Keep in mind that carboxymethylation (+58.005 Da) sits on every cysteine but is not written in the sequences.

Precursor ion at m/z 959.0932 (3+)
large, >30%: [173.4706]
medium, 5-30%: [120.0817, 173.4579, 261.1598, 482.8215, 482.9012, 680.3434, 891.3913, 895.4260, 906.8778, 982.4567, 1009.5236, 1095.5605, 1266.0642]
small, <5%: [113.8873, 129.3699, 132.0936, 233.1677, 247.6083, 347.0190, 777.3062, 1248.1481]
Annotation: 680.3434: y6 | 895.4260: y8 | 982.4567: y9 | 261.1598: b2 | 777.3062: b12++ | 233.1677: a2 | 120.0817: F immonium
Ranked matches:
  FLENFCHSLQCDNLLSSQPFSSSR	high, 90%
Modified residues: only the fixed ones; Formula: C123H183N33O43S2; Calculated monoisotopic mass: 2874.2589 Da; Error: -0.4 ppm; Matched intensity: 26%; Protein: Sex comb on midleg-like protein 2 (SCML2, Q9UQR0); Location: 448-471

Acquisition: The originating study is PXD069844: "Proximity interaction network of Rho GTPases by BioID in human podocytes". The sample originates from Homo sapiens. Recorded for this sample: material: immortalized podocytes, streptavidin pulldown; treatment: BioID bait Rac1; genotype: wild type. The peptides come from proteins digested with trypsin. Acquired on Orbitrap Fusion.